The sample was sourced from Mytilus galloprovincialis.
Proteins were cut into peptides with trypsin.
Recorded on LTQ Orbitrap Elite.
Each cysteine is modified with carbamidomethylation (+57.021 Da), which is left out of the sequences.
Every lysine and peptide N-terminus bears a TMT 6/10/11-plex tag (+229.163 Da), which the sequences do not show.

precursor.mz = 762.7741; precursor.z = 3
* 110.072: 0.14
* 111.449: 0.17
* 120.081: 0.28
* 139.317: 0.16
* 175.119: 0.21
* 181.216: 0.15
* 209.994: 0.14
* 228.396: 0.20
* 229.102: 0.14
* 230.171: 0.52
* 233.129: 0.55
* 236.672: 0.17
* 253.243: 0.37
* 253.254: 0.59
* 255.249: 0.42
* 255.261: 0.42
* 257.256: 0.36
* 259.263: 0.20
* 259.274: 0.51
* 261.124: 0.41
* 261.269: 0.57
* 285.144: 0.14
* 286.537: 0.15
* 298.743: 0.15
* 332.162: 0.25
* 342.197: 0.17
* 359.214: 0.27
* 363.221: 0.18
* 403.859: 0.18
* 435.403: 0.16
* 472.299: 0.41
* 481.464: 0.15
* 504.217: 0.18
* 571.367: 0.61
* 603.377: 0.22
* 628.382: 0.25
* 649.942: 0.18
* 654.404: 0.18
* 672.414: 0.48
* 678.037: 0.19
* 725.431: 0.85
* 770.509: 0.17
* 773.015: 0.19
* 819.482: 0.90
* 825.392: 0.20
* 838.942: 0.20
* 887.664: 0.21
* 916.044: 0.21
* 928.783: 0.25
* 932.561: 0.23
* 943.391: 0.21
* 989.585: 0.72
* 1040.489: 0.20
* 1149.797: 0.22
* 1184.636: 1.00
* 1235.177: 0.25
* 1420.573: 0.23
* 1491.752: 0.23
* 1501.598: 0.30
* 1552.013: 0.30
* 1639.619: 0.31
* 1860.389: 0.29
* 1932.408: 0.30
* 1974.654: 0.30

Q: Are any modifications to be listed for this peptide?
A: Negative.

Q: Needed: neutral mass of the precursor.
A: 2285.300 Da = 3 × (m/z − 1.00728).

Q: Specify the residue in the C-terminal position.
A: It is arginine (R).

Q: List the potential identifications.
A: {"EIVTFLGIPYAQPPVGSLR": 0.99}

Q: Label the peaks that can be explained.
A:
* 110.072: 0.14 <unknown>
* 111.449: 0.17 <unknown>
* 120.081: 0.28 <immonium F>
* 139.317: 0.16 <unknown>
* 175.119: 0.21 <y1>
* 181.216: 0.15 <unknown>
* 209.994: 0.14 <unknown>
* 228.396: 0.20 <unknown>
* 229.102: 0.14 <unknown>
* 230.171: 0.52 <cleaved tag>
* 233.129: 0.55 <unknown>
* 236.672: 0.17 <unknown>
* 253.243: 0.37 <unknown>
* 253.254: 0.59 <unknown>
* 255.249: 0.42 <unknown>
* 255.261: 0.42 <unknown>
* 257.256: 0.36 <unknown>
* 259.263: 0.20 <unknown>
* 259.274: 0.51 <unknown>
* 261.124: 0.41 <unknown>
* 261.269: 0.57 <unknown>
* 285.144: 0.14 <unknown>
* 286.537: 0.15 <unknown>
* 298.743: 0.15 <unknown>
* 332.162: 0.25 <int PYA>
* 342.197: 0.17 <unknown>
* 359.214: 0.27 <b1>
* 363.221: 0.18 <y7²⁺>
* 403.859: 0.18 <unknown>
* 435.403: 0.16 <unknown>
* 472.299: 0.41 <b2>
* 481.464: 0.15 <unknown>
* 504.217: 0.18 <unknown>
* 571.367: 0.61 <b3>
* 603.377: 0.22 <unknown>
* 628.382: 0.25 <y6>
* 649.942: 0.18 <unknown>
* 654.404: 0.18 <b4-H2O>
* 672.414: 0.48 <b4>
* 678.037: 0.19 <unknown>
* 725.431: 0.85 <y7>
* 770.509: 0.17 <unknown>
* 773.015: 0.19 <unknown>
* 819.482: 0.90 <b5>
* 825.392: 0.20 <unknown>
* 838.942: 0.20 <unknown>
* 887.664: 0.21 <unknown>
* 916.044: 0.21 <unknown>
* 928.783: 0.25 <unknown>
* 932.561: 0.23 <b6>
* 943.391: 0.21 <unknown>
* 989.585: 0.72 <b7>
* 1040.489: 0.20 <unknown>
* 1149.797: 0.22 <unknown>
* 1184.636: 1.00 <y11>
* 1235.177: 0.25 <unknown>
* 1420.573: 0.23 <unknown>
* 1491.752: 0.23 <unknown>
* 1501.598: 0.30 <unknown>
* 1552.013: 0.30 <unknown>
* 1639.619: 0.31 <unknown>
* 1860.389: 0.29 <unknown>
* 1932.408: 0.30 <unknown>
* 1974.654: 0.30 <unknown>

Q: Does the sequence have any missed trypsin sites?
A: Missed sites: 0.